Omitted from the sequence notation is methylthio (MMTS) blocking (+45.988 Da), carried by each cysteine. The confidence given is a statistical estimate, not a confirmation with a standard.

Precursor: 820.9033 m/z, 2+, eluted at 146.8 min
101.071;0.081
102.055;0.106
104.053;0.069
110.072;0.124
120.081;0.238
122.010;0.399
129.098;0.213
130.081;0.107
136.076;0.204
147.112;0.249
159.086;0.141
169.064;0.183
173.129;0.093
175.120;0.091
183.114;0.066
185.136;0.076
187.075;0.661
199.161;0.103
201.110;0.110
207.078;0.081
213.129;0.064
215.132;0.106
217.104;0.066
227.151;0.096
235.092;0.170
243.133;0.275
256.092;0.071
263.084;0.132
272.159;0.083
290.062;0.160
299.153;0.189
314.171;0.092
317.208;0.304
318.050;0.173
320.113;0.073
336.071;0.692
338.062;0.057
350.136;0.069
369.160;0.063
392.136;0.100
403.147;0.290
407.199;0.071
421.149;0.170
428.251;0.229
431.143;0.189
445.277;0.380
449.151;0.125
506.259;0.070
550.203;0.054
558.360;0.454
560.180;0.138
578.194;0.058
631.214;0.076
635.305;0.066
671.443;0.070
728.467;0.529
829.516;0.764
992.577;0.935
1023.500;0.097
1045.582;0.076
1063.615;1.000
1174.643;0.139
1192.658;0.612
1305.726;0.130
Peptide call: EGCLEAYTGIIQGLK
Confidence: high, 99%
Competing matches: none found
PTMs: only the fixed ones
Calculated monoisotopic mass: 1639.7950 Da
Error: -1.8 ppm
Explained intensity: 57%
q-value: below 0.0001
Protein's organism: Gallus gallus
Residues whose order the peaks leave open: E1-C3, Q12-L14
Ion assignments: 101.071 is imm. Q, 102.055 is a1, 136.076 is imm. Y, 147.112 is y1, 243.133 is int(LE), 272.159 is int(TGI), 314.171 is int(LEA), 336.071 is b3, 428.251 is y4-NH3, 431.143 is b4-H2O, 445.277 is y4, 449.151 is b4, 550.203 is a5, 558.360 is y5, 560.180 is b5-H2O, 578.194 is b5, 631.214 is b6-H2O, 671.443 is y6, 728.467 is y7, 829.516 is y8, 992.577 is y9, 1063.615 is y10, 1174.643 is y11-H2O, 1192.658 is y11

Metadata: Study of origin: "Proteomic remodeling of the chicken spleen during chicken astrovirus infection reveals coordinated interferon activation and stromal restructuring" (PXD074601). The sample was prepared from Gallus gallus. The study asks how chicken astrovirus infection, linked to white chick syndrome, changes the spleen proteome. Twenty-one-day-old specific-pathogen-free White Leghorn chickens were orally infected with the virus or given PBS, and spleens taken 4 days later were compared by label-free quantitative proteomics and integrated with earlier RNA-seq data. Recorded for this sample: strain: specific-pathogen-free White Leghorn; material: spleen; time: 4 days post-infection. The peptides result from digestion with trypsin. Data were collected on Q Exactive.